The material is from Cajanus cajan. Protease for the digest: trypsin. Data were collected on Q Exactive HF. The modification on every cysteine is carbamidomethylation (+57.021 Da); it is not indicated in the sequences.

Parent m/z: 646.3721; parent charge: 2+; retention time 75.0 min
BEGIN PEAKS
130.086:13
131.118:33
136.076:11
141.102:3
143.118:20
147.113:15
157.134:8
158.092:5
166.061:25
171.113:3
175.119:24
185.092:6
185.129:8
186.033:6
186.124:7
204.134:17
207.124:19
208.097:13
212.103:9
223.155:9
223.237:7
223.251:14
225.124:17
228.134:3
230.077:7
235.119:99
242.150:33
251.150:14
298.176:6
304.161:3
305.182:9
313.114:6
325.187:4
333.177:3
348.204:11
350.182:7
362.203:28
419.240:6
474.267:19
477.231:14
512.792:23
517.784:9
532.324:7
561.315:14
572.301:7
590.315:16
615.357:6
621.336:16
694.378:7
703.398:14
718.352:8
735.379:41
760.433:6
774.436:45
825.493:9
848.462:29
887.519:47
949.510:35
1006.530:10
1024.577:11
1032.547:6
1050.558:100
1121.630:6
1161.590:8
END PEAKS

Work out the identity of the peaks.
m/z 147.11: y1 +K
m/z 204.13: y2 +G
m/z 305.18: y3 +T
m/z 362.20: y4 +G
m/z 477.23: y5 +D
m/z 590.32: y6 +L
m/z 703.40: y7 +L
m/z 774.44: y8 +A
m/z 887.52: y9 +L
m/z 1024.58: y10 +H
m/z 512.79: y10 2+
m/z 1121.63: y11 +P
m/z 561.32: y11 2+
m/z 171.11: b2 +GI
m/z 130.09: y1-NH3
m/z 186.12: y2-H2O
m/z 572.30: y6-H2O
m/z 143.12: a2
m/z 348.20: internal IPH
m/z 419.24: internal PHLA
m/z 532.32: internal PHLAL

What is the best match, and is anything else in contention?
GIPHLALLDGTGK 99%